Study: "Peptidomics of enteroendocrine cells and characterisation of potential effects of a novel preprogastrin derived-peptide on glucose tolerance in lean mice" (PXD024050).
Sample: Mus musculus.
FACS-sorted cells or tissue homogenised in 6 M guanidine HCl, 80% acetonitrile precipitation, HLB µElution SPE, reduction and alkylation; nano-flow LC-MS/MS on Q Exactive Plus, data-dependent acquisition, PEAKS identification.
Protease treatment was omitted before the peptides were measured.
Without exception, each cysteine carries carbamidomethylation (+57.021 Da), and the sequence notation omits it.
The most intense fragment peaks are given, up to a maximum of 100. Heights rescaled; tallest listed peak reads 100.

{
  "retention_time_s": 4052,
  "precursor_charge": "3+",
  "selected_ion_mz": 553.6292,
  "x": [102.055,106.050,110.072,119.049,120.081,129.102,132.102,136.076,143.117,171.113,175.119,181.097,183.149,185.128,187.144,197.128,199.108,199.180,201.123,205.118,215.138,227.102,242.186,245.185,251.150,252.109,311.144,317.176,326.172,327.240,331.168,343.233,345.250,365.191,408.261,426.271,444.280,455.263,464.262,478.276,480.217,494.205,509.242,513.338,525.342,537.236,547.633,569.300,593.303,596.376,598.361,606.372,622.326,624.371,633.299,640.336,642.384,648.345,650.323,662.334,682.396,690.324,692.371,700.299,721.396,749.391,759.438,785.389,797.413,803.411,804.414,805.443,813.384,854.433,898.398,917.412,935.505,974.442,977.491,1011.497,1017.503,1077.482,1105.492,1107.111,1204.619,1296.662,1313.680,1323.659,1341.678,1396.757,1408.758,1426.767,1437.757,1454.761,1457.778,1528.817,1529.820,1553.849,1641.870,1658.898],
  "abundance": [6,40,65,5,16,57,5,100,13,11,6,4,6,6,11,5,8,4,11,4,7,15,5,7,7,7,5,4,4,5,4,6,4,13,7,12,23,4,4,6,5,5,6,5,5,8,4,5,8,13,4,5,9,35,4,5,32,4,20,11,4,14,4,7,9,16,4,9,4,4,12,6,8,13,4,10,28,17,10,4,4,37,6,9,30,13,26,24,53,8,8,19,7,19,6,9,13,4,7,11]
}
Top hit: KLTTPTYGDLNHLVS (0.99)
Calculated mass: 1657.8675 Da
Mass error: -1.1 ppm
Matched intensity: 53%
Bond coverage: 12 of 14
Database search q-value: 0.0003
Stretches of unproven order: K1-L2, P5-T6
Assigned peaks:
- y1, 106.050
- y2, 205.118
- y4, 455.263
- y5, 569.300
- y6, 682.396
- y7, 797.413
- y8, 854.433
- y9, 1017.503
- b2, 242.186
- b3, 343.233
- b4, 444.280
- b6, 642.384
- b7, 805.443
- b9, 977.491
- b11, 1204.619
- b12, 1341.678
- b13, 1454.761
- b4-H2O, 426.271
- b6-H2O, 624.371
- b12-H2O, 1323.659
- b12-H2O^2, 662.334
- a12, 1313.680
- a13, 1426.767
- TP-CO internal, 171.113
- TP-H2O internal, 181.097
- LT-CO internal, 187.144
- LT-H2O internal, 197.128
- TP internal, 199.108
- LT internal, 215.138
- HL internal, 251.150
- NH internal, 252.109
- LNH internal, 365.191
- NHLV internal, 464.262
- LNHL internal, 478.276
- DLNH internal, 480.217
- H immonium, 110.072
- Y immonium, 136.076